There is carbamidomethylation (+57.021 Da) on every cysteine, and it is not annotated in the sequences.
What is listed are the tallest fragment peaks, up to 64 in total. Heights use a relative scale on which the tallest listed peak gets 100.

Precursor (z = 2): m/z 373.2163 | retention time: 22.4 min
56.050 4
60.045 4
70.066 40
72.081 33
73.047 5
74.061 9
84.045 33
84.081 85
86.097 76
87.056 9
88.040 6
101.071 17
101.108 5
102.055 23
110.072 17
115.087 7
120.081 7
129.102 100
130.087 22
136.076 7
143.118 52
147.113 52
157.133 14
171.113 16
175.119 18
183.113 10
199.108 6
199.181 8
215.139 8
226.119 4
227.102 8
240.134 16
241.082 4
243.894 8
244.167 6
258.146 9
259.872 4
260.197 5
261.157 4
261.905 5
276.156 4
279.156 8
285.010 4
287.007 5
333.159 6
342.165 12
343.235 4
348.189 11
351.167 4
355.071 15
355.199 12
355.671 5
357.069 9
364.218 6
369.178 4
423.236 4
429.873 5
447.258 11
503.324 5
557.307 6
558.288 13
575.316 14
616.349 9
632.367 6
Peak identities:
147.113 y(1) +K
261.157 y(2) +N
348.189 y(3) +S
447.258 y(4) +V
575.316 y(5) +Q
171.113 b(2) +AV
129.102 y(1)-H2O
130.087 y(1)-NH3
557.307 y(5)-H2O
558.288 y(5)-NH3
279.156 y(5)-H2O^2
143.118 a(2)
60.045 imm S
72.081 imm V
84.045 imm Q-NH3
84.081 imm K-NH3
87.056 imm N
101.071 imm Q
101.108 imm K
Candidates:
  AVQVSNK, probability 99%
Mods: none
Precursor mass error: +6.8 ppm
Cleavages seen: 5 of 6
Protein match: RNA-binding protein 28 (RBM28, Q9NW13)
Protein's organism: Homo sapiens
Residues the ladder does not order: A1-V2

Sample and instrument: Sample source (organism): Homo sapiens. The sample was digested using trypsin. Instrument: Q Exactive HF; fragmentation: HCD.